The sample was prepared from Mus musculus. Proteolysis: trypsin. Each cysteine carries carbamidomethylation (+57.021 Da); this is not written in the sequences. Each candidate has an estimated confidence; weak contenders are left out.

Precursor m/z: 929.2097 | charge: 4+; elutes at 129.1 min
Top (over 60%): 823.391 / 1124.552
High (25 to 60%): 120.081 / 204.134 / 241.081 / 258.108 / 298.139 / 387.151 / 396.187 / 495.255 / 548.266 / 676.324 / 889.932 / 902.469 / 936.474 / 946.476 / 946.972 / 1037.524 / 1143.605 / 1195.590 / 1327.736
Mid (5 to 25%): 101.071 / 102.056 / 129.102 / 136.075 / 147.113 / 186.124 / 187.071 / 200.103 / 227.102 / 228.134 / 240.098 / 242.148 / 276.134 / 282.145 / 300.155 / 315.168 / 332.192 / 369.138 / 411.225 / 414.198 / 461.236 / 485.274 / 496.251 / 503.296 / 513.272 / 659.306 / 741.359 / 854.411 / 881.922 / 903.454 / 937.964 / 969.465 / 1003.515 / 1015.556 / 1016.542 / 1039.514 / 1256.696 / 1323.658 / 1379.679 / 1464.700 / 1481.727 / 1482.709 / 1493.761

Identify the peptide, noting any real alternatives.
EGLNVSEALQTHTTPEALIQEEQASTIFQSEQGK
Match confidence: 0.99

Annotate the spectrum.
101.07	Q immonium
102.06	a1
120.08	F immonium
129.10	y1-H2O
147.11	y1
186.12	y2-H2O
187.07	b2
200.10	int QA
204.13	y2
227.10	int PE
228.13	int LN
240.10	int QE-H2O
242.15	int LQ
258.11	int QE
276.13	int FQ
282.15	b3-H2O
298.14	int PEA
300.16	b3
315.17	y3-NH3
332.19	y3
369.14	int QEE-H2O
387.15	int QEE
396.19	b4-H2O
411.23	int PEAL
414.20	b4
461.24	y4
485.27	a5
495.26	b5-H2O
513.27	b5
548.27	y5
659.31	y6-NH3
676.32	y6
741.36	b14^2
823.39	y7
854.41	b16^2
889.93	b17^2
936.47	y8
937.96	b18-NH3^2
946.48	b18^2
946.97	b18^2 13C
1037.52	y9
1124.55	y10
1195.59	y11
1323.66	y12
1464.70	b14-NH3
1481.73	b14

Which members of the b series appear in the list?
b2, b3, b4, b5, b14, b16, b17 and b18.

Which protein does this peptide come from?
Solute carrier family 12 member 3 (Slc12a3, P59158), residues 776 to 809.

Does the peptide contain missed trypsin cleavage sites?
Zero missed sites.

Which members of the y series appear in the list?
y1, y2, y3, y4, y5, y6, y7, y8, y9, y10, y11 and y12.